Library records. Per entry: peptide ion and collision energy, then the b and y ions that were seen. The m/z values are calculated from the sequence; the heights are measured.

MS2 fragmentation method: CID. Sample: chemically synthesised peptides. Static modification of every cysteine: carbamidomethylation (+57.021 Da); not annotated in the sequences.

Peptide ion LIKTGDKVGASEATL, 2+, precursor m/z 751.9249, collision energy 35
227.175 | 4% [b2]
233.150 | 2% [y2]
304.187 | 2% [y3]
355.270 | 5% [b3]
428.269 | 4% [b8^2]
433.229 | 1% [y4]
438.245 | 6% [y9^2]
456.318 | 13% [b4]
492.298 | 3% [b10^2]
513.340 | 4% [b5]
520.261 | 5% [y5]
524.269 | 2% [y11^2]
535.814 | 3% [b11^2]
574.793 | 3% [y12^2]
591.298 | 5% [y6]
600.335 | 14% [b12^2]
628.366 | 23% [b6]
635.854 | 47% [b13^2]
638.841 | 100% [y13^2]
648.320 | 11% [y7]
686.378 | 80% [b14^2]
695.383 | 27% [y14^2]
756.461 | 3% [b7]
855.530 | 25% [b8]
875.483 | 29% [y9]
912.551 | 7% [b9]
983.588 | 19% [b10]
990.510 | 8% [y10]
1047.532 | 32% [y11]
1070.620 | 7% [b11]
1148.579 | 58% [y12]
1199.663 | 11% [b12]
1270.700 | 8% [b13]
1276.674 | 10% [y13]
1371.748 | 1% [b14]

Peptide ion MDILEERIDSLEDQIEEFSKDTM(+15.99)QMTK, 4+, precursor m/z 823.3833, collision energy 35
247.075 | 3% [b2]
248.160 | 1% [y2]
254.133 | 1% [y4^2]
327.651 | 1% [y5^2]
333.493 | 1% [y8^3]
360.159 | 6% [b3]
362.504 | 1% [y9^3]
378.175 | 1% [y6^2]
379.201 | 1% [y3]
444.218 | 3% [b7^2]
454.541 | 1% [y11^3]
473.243 | 3% [b4]
497.555 | 1% [y12^3]
500.760 | 9% [b8^2]
535.250 | 2% [y13^3]
543.252 | 1% [y9^2]
558.274 | 6% [b9^2]
602.285 | 4% [b5]
616.278 | 4% [y15^3]
616.786 | 4% [y10^2]
654.295 | 5% [y5]
658.332 | 6% [b11^2]
659.292 | 4% [y16^3]
681.307 | 6% [y11^2]
722.853 | 3% [b12^2]
725.998 | 6% [y18^3]
731.328 | 8% [b6]
745.829 | 12% [y12^2]
755.343 | 4% [y6]
764.340 | 5% [y19^3]
780.367 | 11% [b13^2]
802.035 | 22% [y20^3]
802.371 | 22% [y13^2]
807.721 | 9% [b20^3]
844.396 | 5% [b14^2]
846.063 | 2% [b21^3]
866.400 | 8% [y14^2]
870.370 | 9% [y7]
879.746 | 6% [b22^3]
887.429 | 6% [b7]
900.938 | 4% [b15^2]
923.914 | 32% [y15^2]
928.758 | 3% [b23^3]
940.097 | 84% [y23^3]
965.459 | 7% [b16^2]
971.444 | 10% [b24^3]
977.791 | 100% [y24^3]
988.435 | 32% [y16^2]
998.465 | 2% [y8]
1000.513 | 9% [b8]
1015.486 | 94% [y25^3]
1044.977 | 10% [y17^2]
1048.807 | 10% [b26^3]
1053.828 | 67% [y26^3]
1085.497 | 3% [y9]
1088.493 | 23% [y18^2]
1103.515 | 5% [b18^2]
1115.540 | 4% [b9]
1146.006 | 11% [y19^2]
1202.548 | 4% [y20^2]
1202.572 | 4% [b10]
1232.565 | 1% [y10]
1268.592 | 1% [b21^2]
1280.599 | 1% [y21^2]
1315.656 | 3% [b11]
1361.608 | 1% [y11]
1392.633 | 1% [b23^2]
1409.641 | 1% [y23^2]
1444.699 | 1% [b12]
1559.726 | 1% [b13]

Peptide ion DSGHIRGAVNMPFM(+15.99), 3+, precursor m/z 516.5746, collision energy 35
166.053 | 8% [y1]
199.077 | 1% [b4^2]
203.066 | 1% [b2]
260.088 | 1% [b3]
313.122 | 2% [y2]
333.670 | 1% [b6^2]
362.180 | 1% [b7^2]
397.147 | 1% [b4]
410.174 | 10% [y3]
447.233 | 1% [b9^2]
504.254 | 7% [b10^2]
510.231 | 1% [b5]
541.215 | 1% [y4]
569.775 | 16% [b11^2]
576.289 | 1% [y10^2]
618.301 | 7% [b12^2]
644.818 | 1% [y11^2]
655.258 | 1% [y5]
666.332 | 1% [b6]
673.329 | 1% [y12^2]
691.835 | 100% [b13^2]
716.845 | 1% [y13^2]
723.353 | 1% [b7]
754.326 | 1% [y6]
794.390 | 1% [b8]
825.363 | 1% [y7]
882.385 | 1% [y8]
893.459 | 1% [b9]
1007.502 | 1% [b10]
1138.542 | 1% [b11]
1235.595 | 1% [b12]

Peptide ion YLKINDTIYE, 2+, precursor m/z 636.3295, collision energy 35
277.155 | 7% [b2]
311.124 | 60% [y2]
374.205 | 1% [b6^2]
405.250 | 6% [b3]
424.208 | 4% [y3]
481.271 | 1% [b8^2]
498.256 | 1% [y8^2]
518.334 | 5% [b4]
525.255 | 4% [y4]
554.798 | 2% [y9^2]
562.803 | 19% [b9^2]
632.377 | 1% [b5]
747.404 | 6% [b6]
754.325 | 3% [y6]
848.451 | 7% [b7]
867.409 | 7% [y7]
961.535 | 100% [b8]
995.504 | 19% [y8]
1108.589 | 1% [y9]
1124.599 | 18% [b9]

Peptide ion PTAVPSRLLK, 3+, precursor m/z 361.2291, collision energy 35
130.602 | 6% [y2^2]
147.113 | 8% [y1]
187.144 | 1% [y3^2]
199.108 | 12% [b2]
260.197 | 1% [y2]
265.195 | 1% [y4^2]
270.145 | 5% [b3]
308.711 | 1% [y5^2]
355.203 | 1% [b7^2]
357.237 | 1% [y6^2]
369.213 | 6% [b4]
373.281 | 1% [y3]
406.771 | 18% [y7^2]
411.745 | 12% [b8^2]
442.290 | 66% [y8^2]
466.266 | 1% [b5]
468.287 | 15% [b9^2]
492.814 | 100% [y9^2]
529.382 | 1% [y4]
553.298 | 1% [b6]
616.414 | 2% [y5]
709.399 | 1% [b7]
713.467 | 27% [y6]
812.535 | 1% [y7]
822.483 | 1% [b8]
883.572 | 1% [y8]

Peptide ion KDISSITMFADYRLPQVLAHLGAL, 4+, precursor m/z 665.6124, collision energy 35
203.139 | 1% [y2]
222.626 | 1% [b4^2]
244.129 | 1% [b2]
260.160 | 1% [y3]
266.142 | 1% [b5^2]
291.174 | 1% [y6^2]
322.684 | 1% [b6^2]
347.716 | 4% [y7^2]
357.213 | 2% [b3]
373.208 | 3% [b7^2]
373.245 | 3% [y4]
397.250 | 2% [y8^2]
429.935 | 5% [y12^3]
438.728 | 3% [b8^2]
444.245 | 2% [b4]
461.279 | 1% [y9^2]
484.289 | 1% [y13^3]
509.806 | 11% [y10^2]
510.254 | 12% [b13^3]
510.303 | 12% [y5]
512.263 | 10% [b9^2]
531.277 | 2% [b5]
546.310 | 12% [y15^3]
547.781 | 9% [b10^2]
547.948 | 9% [b14^3]
566.348 | 8% [y11^2]
580.299 | 3% [b15^3]
581.341 | 12% [y6]
595.333 | 27% [y16^3]
605.295 | 13% [b11^2]
622.985 | 12% [b16^3]
644.361 | 20% [b6]
644.398 | 20% [y12^2]
672.696 | 1% [y18^3]
686.826 | 2% [b12^2]
694.425 | 20% [y7]
710.391 | 1% [y19^3]
717.382 | 4% [b19^3]
725.930 | 38% [y13^2]
739.401 | 1% [y20^3]
745.409 | 12% [b7]
763.068 | 5% [b20^3]
764.877 | 9% [b13^2]
768.412 | 2% [y21^3]
783.444 | 100% [y14^2]
793.493 | 9% [y8]
800.763 | 7% [b21^3]
818.962 | 92% [y15^2]
821.419 | 29% [b14^2]
843.449 | 55% [b23^3]
844.449 | 15% [y23^3]
869.945 | 1% [b15^2]
876.450 | 25% [b8]
892.496 | 59% [y16^2]
921.552 | 1% [y9]
933.975 | 19% [b16^2]
958.017 | 8% [y17^2]
983.509 | 14% [b17^2]
1008.540 | 2% [y18^2]
1018.604 | 1% [y10]
1023.518 | 6% [b9]
1094.555 | 1% [b10]
1108.598 | 1% [y20^2]
1131.688 | 1% [y11]
1152.115 | 1% [y21^2]
1200.641 | 1% [b21^2]
1209.582 | 1% [b11]
1450.853 | 1% [y13]
1528.746 | 1% [b13]

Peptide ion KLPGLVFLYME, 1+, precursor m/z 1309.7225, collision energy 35
396.261 | 1% [b4]
442.164 | 1% [y3]
509.345 | 2% [b5]
555.248 | 1% [y4]
608.413 | 10% [b6]
702.317 | 3% [y5]
755.481 | 14% [b7]
801.385 | 1% [y6]
868.565 | 46% [b8]
914.469 | 1% [y7]
971.491 | 1% [y8]
1031.629 | 75% [b9]
1068.543 | 100% [y9]
1162.669 | 80% [b10]
1181.627 | 15% [y10]

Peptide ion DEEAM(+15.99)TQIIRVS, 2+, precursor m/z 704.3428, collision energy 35
205.118 | 1% [y2]
245.077 | 3% [b2]
358.227 | 1% [y6^2]
361.219 | 61% [y3]
374.119 | 4% [b3]
445.157 | 4% [b4]
474.303 | 28% [y4]
482.268 | 1% [y8^2]
517.787 | 1% [y9^2]
582.308 | 5% [y10^2]
587.388 | 20% [y5]
592.192 | 7% [b5]
602.287 | 100% [b10^2]
646.829 | 4% [y11^2]
651.822 | 55% [b11^2]
693.240 | 5% [b6]
715.446 | 6% [y6]
816.494 | 10% [y7]
821.298 | 10% [b7]
934.382 | 22% [b8]
963.529 | 8% [y8]
1034.566 | 7% [y9]
1047.466 | 52% [b9]
1163.609 | 2% [y10]
1203.567 | 14% [b10]
1302.636 | 1% [b11]

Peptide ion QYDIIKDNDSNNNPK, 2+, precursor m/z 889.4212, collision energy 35
292.129 | 2% [b2]
358.208 | 7% [y3]
407.156 | 16% [b3]
438.727 | 5% [b7^2]
451.702 | 3% [y8^2]
472.251 | 5% [y4]
495.748 | 1% [b8^2]
520.240 | 12% [b4]
553.262 | 4% [b9^2]
573.263 | 16% [y10^2]
586.294 | 7% [y5]
629.805 | 12% [y11^2]
633.324 | 12% [b5]
673.326 | 89% [y6]
686.347 | 28% [y12^2]
743.860 | 27% [y13^2]
761.419 | 11% [b6]
767.842 | 5% [b13^2]
788.353 | 19% [y7]
816.368 | 25% [b14^2]
825.392 | 78% [y14^2]
876.446 | 14% [b7]
902.396 | 53% [y8]
990.489 | 4% [b8]
1017.423 | 100% [y9]
1105.516 | 29% [b9]
1145.518 | 99% [y10]
1192.548 | 4% [b10]
1258.602 | 53% [y11]
1306.591 | 5% [b11]
1371.686 | 10% [y12]
1486.713 | 5% [y13]
1534.677 | 9% [b13]

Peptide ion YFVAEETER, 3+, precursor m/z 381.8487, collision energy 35
175.119 | 20% [y1]
203.108 | 4% [y3^2]
267.630 | 7% [y4^2]
304.162 | 32% [y2]
311.139 | 100% [b2]
332.151 | 2% [y5^2]
367.669 | 24% [y6^2]
405.209 | 14% [y3]
410.207 | 17% [b3]
417.204 | 14% [y7^2]
481.245 | 16% [b4]
490.738 | 6% [y8^2]
534.252 | 8% [y4]
610.287 | 6% [b5]
663.294 | 1% [y5]
734.332 | 1% [y6]
739.330 | 2% [b6]

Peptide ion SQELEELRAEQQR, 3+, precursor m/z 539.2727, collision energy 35
152.092 | 1% [y2^2]
175.119 | 1% [y1]
216.098 | 45% [b2]
216.122 | 45% [y3^2]
280.643 | 1% [y4^2]
303.178 | 2% [y2]
316.162 | 1% [y5^2]
345.140 | 20% [b3]
431.236 | 5% [y3]
458.225 | 9% [b4]
560.279 | 1% [y4]
587.267 | 3% [b5]
593.291 | 3% [b10^2]
631.316 | 7% [y5]
636.339 | 100% [y10^2]
657.320 | 1% [b11^2]
716.310 | 4% [b6]
721.350 | 1% [b12^2]
764.889 | 3% [y12^2]
787.417 | 1% [y6]
829.394 | 1% [b7]
900.501 | 1% [y7]
985.495 | 1% [b8]
1029.544 | 1% [y8]
1056.532 | 1% [b9]
1185.575 | 1% [b10]
1313.633 | 1% [b11]

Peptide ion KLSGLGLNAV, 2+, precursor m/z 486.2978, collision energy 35
189.123 | 12% [y2]
242.186 | 14% [b2]
250.166 | 1% [b5^2]
278.676 | 1% [b6^2]
303.166 | 11% [y3]
329.218 | 7% [b3]
335.218 | 2% [b7^2]
386.240 | 4% [b4]
392.240 | 8% [b8^2]
416.250 | 3% [y4]
427.758 | 100% [b9^2]
473.272 | 20% [y5]
499.324 | 38% [b5]
556.345 | 5% [b6]
586.356 | 2% [y6]
643.377 | 6% [y7]
669.429 | 26% [b7]
730.409 | 30% [y8]
783.472 | 30% [b8]
843.493 | 1% [y9]
854.509 | 25% [b9]

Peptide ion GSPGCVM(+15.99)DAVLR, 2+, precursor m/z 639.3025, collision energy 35
242.114 | 1% [b3]
288.203 | 1% [y2]
299.135 | 1% [b4]
387.271 | 1% [y3]
410.223 | 1% [y7^2]
458.309 | 1% [y4]
459.166 | 1% [b5]
490.239 | 1% [y8^2]
558.234 | 1% [b6]
567.276 | 100% [y10^2]
573.336 | 1% [y5]
610.792 | 2% [y11^2]
705.269 | 1% [b7]
720.371 | 2% [y6]
819.439 | 2% [y7]
820.296 | 1% [b8]
891.333 | 1% [b9]
979.470 | 1% [y8]
990.402 | 1% [b10]
1036.491 | 1% [y9]
1103.486 | 1% [b11]
1133.544 | 1% [y10]